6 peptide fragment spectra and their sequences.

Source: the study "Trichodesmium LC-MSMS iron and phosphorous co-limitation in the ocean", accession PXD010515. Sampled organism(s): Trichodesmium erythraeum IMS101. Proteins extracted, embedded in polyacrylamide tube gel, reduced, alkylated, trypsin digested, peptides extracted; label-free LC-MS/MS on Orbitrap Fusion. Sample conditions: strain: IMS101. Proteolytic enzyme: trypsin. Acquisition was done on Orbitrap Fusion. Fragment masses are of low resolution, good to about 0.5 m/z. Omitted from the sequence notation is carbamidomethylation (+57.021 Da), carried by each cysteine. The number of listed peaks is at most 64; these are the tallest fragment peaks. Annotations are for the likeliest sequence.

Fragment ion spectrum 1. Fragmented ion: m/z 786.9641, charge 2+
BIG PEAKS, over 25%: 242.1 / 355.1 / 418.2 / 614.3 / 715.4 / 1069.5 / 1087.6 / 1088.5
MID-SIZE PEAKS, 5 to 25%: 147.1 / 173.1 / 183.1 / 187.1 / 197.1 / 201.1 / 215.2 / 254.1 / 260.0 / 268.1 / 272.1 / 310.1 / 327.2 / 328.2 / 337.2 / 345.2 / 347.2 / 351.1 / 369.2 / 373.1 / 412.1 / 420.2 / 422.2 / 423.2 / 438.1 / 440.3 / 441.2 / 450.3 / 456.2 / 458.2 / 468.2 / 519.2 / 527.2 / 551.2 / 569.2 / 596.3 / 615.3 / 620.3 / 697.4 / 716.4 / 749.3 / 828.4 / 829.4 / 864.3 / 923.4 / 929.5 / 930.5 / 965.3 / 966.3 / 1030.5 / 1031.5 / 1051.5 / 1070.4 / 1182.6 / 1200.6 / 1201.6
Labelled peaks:
  147.1 y1 +K
  347.2 y3 +TV
  418.2 y4 +A
  614.3 y6 +PV
  715.4 y7 +T
  828.4 y8 +L
  929.5 y9 +T
  1030.5 y10 +T
  1087.6 y11 +G
  1200.6 y12 +L
  201.1 b2 +LS
  272.1 b3 +A
  373.1 b4 +T
  596.3 y6-H2O
  697.4 y7-H2O
  1069.5 y11-H2O
  1182.6 y12-H2O
  183.1 b2-H2O
  254.1 b3-H2O
  355.1 b4-H2O
  468.2 b5-H2O
  173.1 a2
  345.2 a4
  458.2 a5
  615.3 y6+i
  716.4 y7+i
  829.4 y8+i
  930.5 y9+i
  1031.5 y10+i
  1070.4 y11-H2O+i
  1088.5 y11+i
  1201.6 y12+i
Plausible peptides:
#1 LSATLGTTLTPVATVK	very high

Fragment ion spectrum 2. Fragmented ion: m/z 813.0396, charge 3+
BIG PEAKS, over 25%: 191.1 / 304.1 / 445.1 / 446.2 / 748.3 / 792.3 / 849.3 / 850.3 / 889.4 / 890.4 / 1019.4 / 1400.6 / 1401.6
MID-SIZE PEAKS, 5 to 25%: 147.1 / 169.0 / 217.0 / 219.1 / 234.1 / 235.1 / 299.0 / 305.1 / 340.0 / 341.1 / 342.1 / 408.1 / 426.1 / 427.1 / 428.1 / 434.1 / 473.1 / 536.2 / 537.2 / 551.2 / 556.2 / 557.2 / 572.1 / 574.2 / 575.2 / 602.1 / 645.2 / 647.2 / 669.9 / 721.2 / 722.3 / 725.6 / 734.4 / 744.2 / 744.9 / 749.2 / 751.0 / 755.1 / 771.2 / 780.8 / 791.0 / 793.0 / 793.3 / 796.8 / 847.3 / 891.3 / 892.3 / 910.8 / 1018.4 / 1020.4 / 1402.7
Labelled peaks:
  147.1 y1 +K
  234.1 y2 +S
  445.1 y4 +PN
  574.2 y5 +E
  721.2 y6 +F
  792.3 y7 +A
  891.3 y8 +V
  1019.4 y9 +Q
  217.0 y2-NH3
  427.1 y4-H2O
  556.2 y5-H2O
  169.0 b2-H2O
  340.0 b4-H2O
  771.2 b8-H2O
  849.3 b17-H2O^2
  446.2 y4+i
  722.3 y6+i
  892.3 y8+i
  1020.4 y9+i
Plausible peptides:
#1 EGNGLFNGEHSAFGQVAFEPNSK with an M+1 precursor	high

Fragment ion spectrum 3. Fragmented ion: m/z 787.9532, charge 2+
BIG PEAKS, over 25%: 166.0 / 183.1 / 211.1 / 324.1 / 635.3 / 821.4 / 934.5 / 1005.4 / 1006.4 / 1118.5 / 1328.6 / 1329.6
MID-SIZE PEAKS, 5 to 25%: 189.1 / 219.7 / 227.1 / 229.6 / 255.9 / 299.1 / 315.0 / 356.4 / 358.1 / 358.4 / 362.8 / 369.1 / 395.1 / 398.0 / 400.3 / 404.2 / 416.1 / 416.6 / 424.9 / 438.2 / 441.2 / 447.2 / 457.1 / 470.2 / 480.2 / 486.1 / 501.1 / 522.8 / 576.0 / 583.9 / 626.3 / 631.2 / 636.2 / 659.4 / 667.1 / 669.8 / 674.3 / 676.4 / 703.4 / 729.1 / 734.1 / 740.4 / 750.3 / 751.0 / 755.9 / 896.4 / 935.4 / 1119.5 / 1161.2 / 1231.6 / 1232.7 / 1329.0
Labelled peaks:
  635.3 y5
  750.3 y6 +D
  821.4 y7 +A
  934.5 y8 +L
  1005.4 y9 +A
  1118.5 y10 +I
  1231.6 y11 +L
  1328.6 y12 +P
  457.1 b4
  358.1 y3-NH3
  470.2 y4-H2O
  636.2 y5+i
  935.4 y8+i
  1006.4 y9+i
  1119.5 y10+i
  1232.7 y11+i
Plausible peptides:
#1 VM[Oxidation]PLIALADFIISR	very high

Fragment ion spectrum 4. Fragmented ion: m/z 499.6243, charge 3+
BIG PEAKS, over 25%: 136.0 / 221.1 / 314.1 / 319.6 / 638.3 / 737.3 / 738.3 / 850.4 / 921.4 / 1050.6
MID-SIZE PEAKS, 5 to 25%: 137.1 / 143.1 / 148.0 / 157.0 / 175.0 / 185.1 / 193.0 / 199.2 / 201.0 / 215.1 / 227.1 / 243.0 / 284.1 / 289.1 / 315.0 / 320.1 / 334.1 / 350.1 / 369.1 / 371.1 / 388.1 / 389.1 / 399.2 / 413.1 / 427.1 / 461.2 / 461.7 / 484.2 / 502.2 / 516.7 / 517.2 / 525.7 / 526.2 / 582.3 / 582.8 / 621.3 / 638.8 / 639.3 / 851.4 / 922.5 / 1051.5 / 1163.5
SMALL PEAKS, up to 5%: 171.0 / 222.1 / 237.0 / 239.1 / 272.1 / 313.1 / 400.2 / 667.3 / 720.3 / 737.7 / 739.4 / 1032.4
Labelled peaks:
  175.0 y1 +R
  289.1 y2 +N
  388.1 y3 +V
  638.3 y5 +HL
  319.6 y5^2
  737.3 y6 +V
  369.1 y6^2
  850.4 y7 +I
  284.1 y7^3
  921.4 y8 +A
  461.2 y8^2
  1050.6 y9 +E
  525.7 y9^2
  1163.5 y10 +L
  582.3 y10^2
  638.8 y11^2 +L
  667.3 y12^2 +G
  221.1 b2 +YG
  334.1 b3 +L
  157.0 y1-H2O
  272.1 y2-NH3
  371.1 y3-NH3
  484.2 y4-NH3
  621.3 y5-NH3
  516.7 y9-H2O^2
  193.0 a2
  136.0 Y immonium
  389.1 y3+i
  851.4 y7+i
  922.5 y8+i
  1051.5 y9+i
Plausible peptides:
#1 YGLLEAIVHLVNR	very high

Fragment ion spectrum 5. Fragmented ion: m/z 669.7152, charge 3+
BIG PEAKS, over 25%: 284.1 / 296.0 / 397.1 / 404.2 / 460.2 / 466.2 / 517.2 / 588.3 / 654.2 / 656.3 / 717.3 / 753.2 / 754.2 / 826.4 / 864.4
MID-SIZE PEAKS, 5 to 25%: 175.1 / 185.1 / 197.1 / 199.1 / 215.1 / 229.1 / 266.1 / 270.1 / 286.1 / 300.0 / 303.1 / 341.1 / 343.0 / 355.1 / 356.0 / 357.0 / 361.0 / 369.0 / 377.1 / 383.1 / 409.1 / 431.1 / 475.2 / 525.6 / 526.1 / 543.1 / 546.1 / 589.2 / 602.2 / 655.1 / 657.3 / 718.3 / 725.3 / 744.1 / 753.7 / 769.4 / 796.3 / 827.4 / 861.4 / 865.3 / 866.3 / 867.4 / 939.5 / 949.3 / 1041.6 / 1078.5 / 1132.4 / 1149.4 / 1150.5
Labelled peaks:
  361.0 y3 +LTK
  460.2 y4 +V
  656.3 y6 +PV
  769.4 y7 +L
  826.4 y8 +G
  939.5 y9 +L
  266.1 b2 +HQ
  397.1 b3 +M
  199.1 b3^2
  526.1 b4 +E
  654.2 b5 +Q
  753.2 b6 +V
  377.1 b6^2
  525.6 b9-H2O^2
  369.0 a3
  725.3 a6 or b13^2
  655.1 b5+i
  657.3 y6+i
  827.4 y8+i
Plausible peptides:
#1 HQMEQVITTLGLPVVLTK	very high

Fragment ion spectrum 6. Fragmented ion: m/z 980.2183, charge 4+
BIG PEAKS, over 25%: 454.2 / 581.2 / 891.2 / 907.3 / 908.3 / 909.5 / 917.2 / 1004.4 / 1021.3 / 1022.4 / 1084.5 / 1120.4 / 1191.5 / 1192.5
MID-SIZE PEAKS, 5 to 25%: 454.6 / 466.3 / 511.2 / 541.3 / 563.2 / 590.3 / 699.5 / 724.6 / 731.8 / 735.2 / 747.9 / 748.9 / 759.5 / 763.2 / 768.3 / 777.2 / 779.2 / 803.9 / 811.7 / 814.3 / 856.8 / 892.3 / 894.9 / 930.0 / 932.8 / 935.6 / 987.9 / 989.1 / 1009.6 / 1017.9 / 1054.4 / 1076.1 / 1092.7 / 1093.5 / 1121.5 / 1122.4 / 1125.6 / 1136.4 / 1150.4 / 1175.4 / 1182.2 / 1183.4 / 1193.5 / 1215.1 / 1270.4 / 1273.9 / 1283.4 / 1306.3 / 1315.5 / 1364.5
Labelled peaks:
  466.3 y3 +RYK
  581.2 y4 +D
  907.3 y7 +PND
  454.2 y7^2
  1021.3 y8 +N
  511.2 y8^2
  1120.4 y9 +V
  1191.5 y10 +A
  1283.4 y23^2
  590.3 b5
  563.2 y4-H2O
  908.3 y7+i
  1121.5 y9+i
  1192.5 y10+i
Plausible peptides:
#1 YPLTDGSGYVEVATTRPETM[Oxidation]LGDTGVAVNPNDDRYK	high